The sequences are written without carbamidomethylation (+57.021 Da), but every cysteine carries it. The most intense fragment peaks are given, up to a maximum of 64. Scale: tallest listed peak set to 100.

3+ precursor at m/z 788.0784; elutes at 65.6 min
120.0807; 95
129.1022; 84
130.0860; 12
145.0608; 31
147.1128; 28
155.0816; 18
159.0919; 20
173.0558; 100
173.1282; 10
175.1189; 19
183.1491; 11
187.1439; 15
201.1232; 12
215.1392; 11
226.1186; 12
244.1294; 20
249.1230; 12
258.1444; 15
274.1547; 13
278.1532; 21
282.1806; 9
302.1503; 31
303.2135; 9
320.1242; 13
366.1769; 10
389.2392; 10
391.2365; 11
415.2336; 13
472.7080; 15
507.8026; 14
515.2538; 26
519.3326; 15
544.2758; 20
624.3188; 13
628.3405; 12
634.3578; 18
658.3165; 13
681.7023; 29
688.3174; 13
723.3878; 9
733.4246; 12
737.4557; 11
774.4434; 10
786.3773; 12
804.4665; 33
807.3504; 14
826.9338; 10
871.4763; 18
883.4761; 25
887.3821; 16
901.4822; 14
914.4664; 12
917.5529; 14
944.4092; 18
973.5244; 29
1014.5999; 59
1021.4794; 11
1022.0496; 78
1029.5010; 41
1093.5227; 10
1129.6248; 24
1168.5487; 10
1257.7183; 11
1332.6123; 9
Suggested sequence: (carb)-EFPGFLENQKDPLAVDKIMK
Confidence: 99%
Other candidates: none close
PTMs: carbamylation on the N-terminus; Formula: C107H168N26O32S; Theoretical neutral mass: 2361.2039 Da; Backbone bonds with an ion: 15 of 19; Observed mass: 2361.213 Da
Peak annotations: {"imm. F": 120.08, "y1-H2O+": 129.10, "y1-NH3+": 130.09, "a1+": 145.06, "y1+": 147.11, "internal PG": 155.08, "b1+": 173.06, "internal KD": 244.13, "y2+": 278.15, "internal PLA": 282.18, "internal FPG": 302.15, "b2+": 320.12, "y3+": 391.24, "internal PGFL": 415.23, "y9++": 507.80, "y4+": 519.33, "internal PGFLE": 544.28, "y5+": 634.36, "internal PGFLEN": 658.32, "y18+++": 681.70, "y6+": 733.42, "y7+": 804.47, "y15++": 871.48, "y8+": 917.55, "y17++": 973.52, "y9+": 1014.60, "y18++": 1022.05, "y10+": 1129.62, "y11+": 1257.72}

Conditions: Origin (species): Homo sapiens. Experimental condition: clinical group: histologically normal; time: adult; material: natural killer cells; extract: basic reversed-phase peptide fractionation; method: basic reversed-phase fractionation, LTQ Orbitrap Elite; fraction: 01. Proteins were subjected to digestion with trypsin. Fragmentation used: HCD.